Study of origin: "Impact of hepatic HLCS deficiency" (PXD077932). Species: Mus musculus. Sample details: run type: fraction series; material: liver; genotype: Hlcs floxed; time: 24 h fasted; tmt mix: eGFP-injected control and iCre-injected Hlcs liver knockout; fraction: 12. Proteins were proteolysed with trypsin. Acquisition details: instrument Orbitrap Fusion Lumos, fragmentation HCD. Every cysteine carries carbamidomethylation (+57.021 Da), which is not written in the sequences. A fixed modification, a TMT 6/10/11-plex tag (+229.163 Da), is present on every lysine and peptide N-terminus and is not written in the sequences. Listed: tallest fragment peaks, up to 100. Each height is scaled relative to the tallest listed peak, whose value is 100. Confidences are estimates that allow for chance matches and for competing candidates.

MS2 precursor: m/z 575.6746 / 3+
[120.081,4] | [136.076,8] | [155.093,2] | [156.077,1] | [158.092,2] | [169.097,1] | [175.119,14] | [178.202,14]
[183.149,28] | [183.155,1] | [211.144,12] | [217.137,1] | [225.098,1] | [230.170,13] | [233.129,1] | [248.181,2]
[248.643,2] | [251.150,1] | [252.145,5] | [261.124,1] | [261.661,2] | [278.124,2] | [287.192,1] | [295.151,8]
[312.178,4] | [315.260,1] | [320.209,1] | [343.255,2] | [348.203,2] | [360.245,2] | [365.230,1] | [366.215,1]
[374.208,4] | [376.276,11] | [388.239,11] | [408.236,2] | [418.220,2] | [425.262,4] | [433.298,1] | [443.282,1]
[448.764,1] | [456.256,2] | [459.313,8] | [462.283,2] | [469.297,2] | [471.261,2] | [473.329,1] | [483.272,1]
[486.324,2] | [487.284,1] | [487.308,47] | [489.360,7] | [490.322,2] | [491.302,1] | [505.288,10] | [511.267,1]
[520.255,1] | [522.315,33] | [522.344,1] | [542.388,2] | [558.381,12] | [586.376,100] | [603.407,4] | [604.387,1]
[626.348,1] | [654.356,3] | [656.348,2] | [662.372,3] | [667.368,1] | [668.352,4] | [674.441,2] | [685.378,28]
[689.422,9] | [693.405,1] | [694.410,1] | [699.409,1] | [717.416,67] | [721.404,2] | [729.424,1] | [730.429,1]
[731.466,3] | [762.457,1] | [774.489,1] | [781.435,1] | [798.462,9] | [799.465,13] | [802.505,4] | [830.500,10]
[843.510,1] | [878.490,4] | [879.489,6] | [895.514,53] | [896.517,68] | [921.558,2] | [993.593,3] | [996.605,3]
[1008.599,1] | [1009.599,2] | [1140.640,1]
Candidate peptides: {"GTVVMIPIYPLHR": "99%"}
Modifications: only the fixed ones | Calculated mass: 1724.0010 Da | Precursor mass error: +0.5 ppm | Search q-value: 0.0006 | Order taken from the database: none
Fragment matches: 136.076 (imm. Y), 158.092 (y1-NH3), 175.119 (y1), 183.149 (internal IP-CO), 211.144 (internal IP), 230.170 (tag ion), 233.129 (internal YP-CO), 251.150 (internal LH), 261.124 (internal YP), 261.661 (y4 2+), 287.192 (b1), 295.151 (y2-NH3), 312.178 (y2), 348.203 (internal PLH), 360.245 (a2), 374.208 (internal PIY), 388.239 (b2), 408.236 (y3-NH3), 425.262 (y3), 459.313 (a3), 469.297 (b3-H2O), 471.261 (internal PIYP), 487.308 (b3), 505.288 (y4-NH3), 511.267 (internal YPLH), 522.315 (y4), 558.381 (a4), 586.376 (b4), 668.352 (y5-NH3), 685.378 (y5), 689.422 (a5), 699.409 (b5-H2O), 717.416 (b5), 721.404 (internal PIYPLH), 781.435 (y6-NH3), 798.462 (y6), 802.505 (a6), 830.500 (b6), 878.490 (y7-NH3), 895.514 (y7), 1008.599 (y8), 1009.599 (y8 iso1)